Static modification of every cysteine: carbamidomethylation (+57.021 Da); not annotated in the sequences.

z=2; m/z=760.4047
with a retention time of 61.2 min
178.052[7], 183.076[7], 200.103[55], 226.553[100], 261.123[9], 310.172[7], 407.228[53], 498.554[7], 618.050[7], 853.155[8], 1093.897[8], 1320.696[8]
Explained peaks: 310.172 y2, 407.228 y3, 1320.696 y12, 200.103 b2, 183.076 b2-NH3, 261.123 internal-PY
Shortlist:
1. AQIETLADTAVPYK: 0.60

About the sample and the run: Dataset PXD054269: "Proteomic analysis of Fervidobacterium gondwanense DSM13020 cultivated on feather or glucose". The sample derives from Fervidobacterium gondwanense DSM 13020. Conditions of this sample: strain: DSM 13020; genome: CP126501. The digestion used trypsin. The spectra were recorded on Orbitrap Exploris 480.